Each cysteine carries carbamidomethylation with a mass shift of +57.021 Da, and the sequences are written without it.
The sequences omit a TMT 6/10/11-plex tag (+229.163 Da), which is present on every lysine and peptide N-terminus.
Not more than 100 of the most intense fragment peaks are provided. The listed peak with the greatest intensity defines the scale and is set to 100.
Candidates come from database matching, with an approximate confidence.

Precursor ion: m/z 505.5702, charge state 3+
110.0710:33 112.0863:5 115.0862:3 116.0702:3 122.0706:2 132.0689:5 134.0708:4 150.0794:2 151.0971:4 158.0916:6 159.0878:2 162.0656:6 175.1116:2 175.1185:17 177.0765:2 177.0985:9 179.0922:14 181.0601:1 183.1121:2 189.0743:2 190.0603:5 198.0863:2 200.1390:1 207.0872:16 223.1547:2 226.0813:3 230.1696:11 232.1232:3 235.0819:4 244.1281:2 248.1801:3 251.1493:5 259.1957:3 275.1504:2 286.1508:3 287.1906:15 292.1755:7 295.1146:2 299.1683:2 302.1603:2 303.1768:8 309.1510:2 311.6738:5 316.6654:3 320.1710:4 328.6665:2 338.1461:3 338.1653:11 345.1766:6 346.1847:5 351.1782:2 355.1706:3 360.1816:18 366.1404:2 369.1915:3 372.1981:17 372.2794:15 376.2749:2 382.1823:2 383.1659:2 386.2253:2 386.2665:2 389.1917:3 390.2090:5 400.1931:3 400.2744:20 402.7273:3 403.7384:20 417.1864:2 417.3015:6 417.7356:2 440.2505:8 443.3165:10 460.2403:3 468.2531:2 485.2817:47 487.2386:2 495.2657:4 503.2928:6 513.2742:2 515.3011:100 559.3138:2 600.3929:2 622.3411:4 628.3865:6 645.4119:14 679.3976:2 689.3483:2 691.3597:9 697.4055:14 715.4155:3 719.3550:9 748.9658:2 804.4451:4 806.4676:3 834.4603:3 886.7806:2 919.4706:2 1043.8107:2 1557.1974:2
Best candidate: GLDIS[Phospho]HIS[Phospho]QR
Confidence: 0.99
Modified residues: phosphorylation on S5 and phosphorylation on S8
Chemical formula: C55[13C]4H102N17[15N]O24P2
Theoretical neutral mass: 1513.6894 Da
Precursor mass error: -0.4 ppm
Explained intensity: 52%
Bond coverage: 6 of 9
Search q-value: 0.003
Organism: Homo sapiens
Measured neutral mass: 1513.689 Da
Stretches of unproven order: S5-S8
Peak annotations: 175.1185 [y1 +R], 303.1768 [y2 +Q], 287.1906 [b1 +G], 400.2744 [b2 +L], 515.3011 [b3 +D], 628.3865 [b4 +I], 158.0916 [y1-NH3], 286.1508 [y2-NH3], 372.1981 [y3-H3PO4], 485.2817 [y4-H3PO4], 622.3411 [y5-H3PO4], 311.6738 [y5-H3PO4^2], 697.4055 [b5-H3PO4], 834.4603 [b6-H3PO4], 417.7356 [b6-H3PO4^2], 259.1957 [a1], 372.2794 [a2], 600.3929 [a4], 223.1547 [internal HI-CO], 251.1493 [internal HI], 110.0710 [Imm-H], 112.0863 [Imm-R-NH3], 230.1696 [whole tag]

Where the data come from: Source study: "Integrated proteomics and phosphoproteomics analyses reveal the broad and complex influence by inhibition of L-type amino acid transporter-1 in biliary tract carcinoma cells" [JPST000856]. The sample comes from Homo sapiens. Recorded for this sample: strain: KKU-213; material: biliary tract cancer cells; extract: IMAC phosphopeptide enrichment. Digestion: trypsin. Source instrument: Q Exactive.